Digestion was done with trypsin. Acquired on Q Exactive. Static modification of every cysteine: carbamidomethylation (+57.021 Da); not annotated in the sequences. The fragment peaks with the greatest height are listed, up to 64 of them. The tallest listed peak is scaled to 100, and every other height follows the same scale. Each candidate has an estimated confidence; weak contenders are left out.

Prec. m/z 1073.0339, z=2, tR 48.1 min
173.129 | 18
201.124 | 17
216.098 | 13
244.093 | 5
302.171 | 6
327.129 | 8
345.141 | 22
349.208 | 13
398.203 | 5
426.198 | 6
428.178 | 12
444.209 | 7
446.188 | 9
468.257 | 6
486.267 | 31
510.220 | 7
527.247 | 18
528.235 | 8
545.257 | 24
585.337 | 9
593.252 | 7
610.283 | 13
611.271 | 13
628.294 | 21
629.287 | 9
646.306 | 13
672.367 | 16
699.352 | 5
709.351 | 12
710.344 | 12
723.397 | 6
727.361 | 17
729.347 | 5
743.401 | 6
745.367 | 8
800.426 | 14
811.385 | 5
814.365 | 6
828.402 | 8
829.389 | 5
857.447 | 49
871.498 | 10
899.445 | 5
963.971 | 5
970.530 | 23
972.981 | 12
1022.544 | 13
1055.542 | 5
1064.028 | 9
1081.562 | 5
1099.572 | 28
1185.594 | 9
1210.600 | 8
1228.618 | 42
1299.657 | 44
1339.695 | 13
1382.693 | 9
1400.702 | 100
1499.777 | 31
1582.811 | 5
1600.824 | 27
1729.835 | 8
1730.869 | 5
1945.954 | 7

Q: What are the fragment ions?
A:
349.208 y3
486.267 y4
585.337 y5
672.367 y6
743.401 y7
800.426 y8
857.447 y9
970.530 y10
1099.572 y11
1228.618 y12
1299.657 y13
1400.702 y14
1499.777 y15
1600.824 y16
972.981 y19(2+)
201.124 b2
302.171 b3
545.257 b5
646.306 b6
745.367 b7
468.257 y4-18
1081.562 y11-18
1210.600 y12-18
1382.693 y14-18
1582.811 y16-18
963.971 y19-18(2+)
398.203 b4-18
527.247 b5-18
528.235 b5-17
628.294 b6-18
727.361 b7-18
828.402 b8-18
829.389 b8-17
899.445 b9-18
173.129 a2
1064.028 precursor-18(2+)
216.098 int TN
244.093 int NE
327.129 int TNE-18
345.141 int TNE
444.209 int VTNE
446.188 int TNET

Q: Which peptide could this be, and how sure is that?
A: TVTNETVTAEELGGASVHTTK
Confidence: firm, 99%

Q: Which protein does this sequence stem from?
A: Propionyl-CoA carboxylase beta chain (LMG27198_08210, A0A9W6GRT5, Methylocystis echinoides), residues 201 to 221 (other genes whose proteins hold it: 3).

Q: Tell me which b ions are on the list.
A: b2, b3, b5, b6 and b7.